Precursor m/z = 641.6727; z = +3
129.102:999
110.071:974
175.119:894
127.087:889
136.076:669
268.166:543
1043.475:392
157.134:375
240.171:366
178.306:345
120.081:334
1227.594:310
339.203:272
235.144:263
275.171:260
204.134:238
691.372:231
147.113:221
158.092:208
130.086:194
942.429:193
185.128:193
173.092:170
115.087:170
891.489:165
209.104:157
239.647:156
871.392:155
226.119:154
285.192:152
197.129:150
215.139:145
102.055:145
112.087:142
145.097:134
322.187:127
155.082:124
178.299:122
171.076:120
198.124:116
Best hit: LK(+43.01)AITAANAIRDDDHAGK [25%]; or (+43.01)-LKAITAANAIRDDDHAGK [10%]
Fragment matches for the first candidate: 147.113 -> y(1), 204.134 -> y(2), 275.171 -> y(3), 285.192 -> b(2), 129.102 -> y(1)-H2O, 130.086 -> y(1)-NH3, 268.166 -> b(2)-NH3, 339.203 -> b(3)-NH3, 110.071 -> Imm-H, 112.087 -> Imm-R-NH3

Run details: The biological material was derived from Scylla paramamosain. The peptides result from digestion with trypsin. Run on Orbitrap Fusion Lumos, fragmented with HCD.